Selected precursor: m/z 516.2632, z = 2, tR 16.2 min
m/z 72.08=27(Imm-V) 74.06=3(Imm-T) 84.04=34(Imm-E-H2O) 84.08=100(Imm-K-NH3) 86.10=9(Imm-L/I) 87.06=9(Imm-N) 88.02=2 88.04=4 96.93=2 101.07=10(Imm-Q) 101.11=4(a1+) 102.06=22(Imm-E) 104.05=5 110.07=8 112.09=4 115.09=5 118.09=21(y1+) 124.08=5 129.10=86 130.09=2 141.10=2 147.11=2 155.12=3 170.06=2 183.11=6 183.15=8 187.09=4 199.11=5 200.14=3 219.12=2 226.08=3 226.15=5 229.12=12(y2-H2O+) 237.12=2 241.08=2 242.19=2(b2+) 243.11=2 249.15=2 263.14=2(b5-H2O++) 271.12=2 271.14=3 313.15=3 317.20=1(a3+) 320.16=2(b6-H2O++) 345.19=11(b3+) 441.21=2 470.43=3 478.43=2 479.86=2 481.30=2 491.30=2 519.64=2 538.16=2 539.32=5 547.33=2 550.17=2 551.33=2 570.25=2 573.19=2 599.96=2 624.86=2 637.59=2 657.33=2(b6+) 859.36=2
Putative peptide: KLCPTNQEV
Chance of being right: 95%
Other possibilities: nothing close
Mods: none; Formula: C43H74N12O15S; Theoretical neutral mass: 1030.5117 Da; Explained intensity: 55%; Cleavages seen: 4 of 8; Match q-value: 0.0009; Measured neutral mass: 1030.512 Da

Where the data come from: The sample under study is from Homo sapiens. The peptides were analyzed without enzymatic digestion. These spectra were measured on Q Exactive.